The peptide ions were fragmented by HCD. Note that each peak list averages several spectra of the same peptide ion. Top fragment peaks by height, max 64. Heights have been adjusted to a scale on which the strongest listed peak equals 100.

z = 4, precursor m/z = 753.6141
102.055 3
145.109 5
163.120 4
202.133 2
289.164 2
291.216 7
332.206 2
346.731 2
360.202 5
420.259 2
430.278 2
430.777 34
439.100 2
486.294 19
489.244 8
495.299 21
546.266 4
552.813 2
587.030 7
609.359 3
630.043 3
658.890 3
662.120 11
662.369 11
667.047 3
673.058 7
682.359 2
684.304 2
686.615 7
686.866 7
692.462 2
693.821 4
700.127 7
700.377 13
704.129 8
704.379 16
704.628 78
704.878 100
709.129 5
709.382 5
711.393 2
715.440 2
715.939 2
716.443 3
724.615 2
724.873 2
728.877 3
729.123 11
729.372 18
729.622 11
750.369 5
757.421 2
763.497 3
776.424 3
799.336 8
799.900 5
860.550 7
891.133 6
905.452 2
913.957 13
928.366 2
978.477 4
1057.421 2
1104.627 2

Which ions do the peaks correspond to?
291.216 [y1 +K[iTRAQ4plex]], 420.259 [y2 +E], 692.462 [y3 +K[iTRAQ4plex]], 346.731 [y3^2], 763.497 [y4 +A], 860.550 [y5 +P], 430.777 [y5^2], 495.299 [y6^2 +E], 1104.627 [y7 +D], 552.813 [y7^2], 609.359 [y8^2 +I], 658.890 [y9^2 +V], 587.030 [y12^3 +GK[iTRAQ4plex]L], 630.043 [y13^3 +E], 673.058 [y14^3 +E], 202.133 [b1 +[iTRAQ4plex]-G], 289.164 [b2 +S], 360.202 [b3 +A], 489.244 [b4 +E], 546.266 [b5 +G], 486.294 [y6-18^2], 332.206 [a3], 729.123 [prec-98^4], 102.055 [imm(E)], 145.109 [cleaved tag], 729.372 [prec-98^4 isotope], 729.622 [prec-98^4 2nd isotope]

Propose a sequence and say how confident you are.
[iTRAQ4plex]-GSAEGS[Phospho]S[Phospho]DEEGK[iTRAQ4plex]LVIDEPAK[iTRAQ4plex]EK[iTRAQ4plex], probability 99%

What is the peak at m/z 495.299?
m/z 495.299 is labelled y6^2, which refers to the last 6 residues (EPAKEK), charge 2+.

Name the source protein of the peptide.
Hepatoma-derived growth factor (Hdgf, P51859), residues 127 to 148.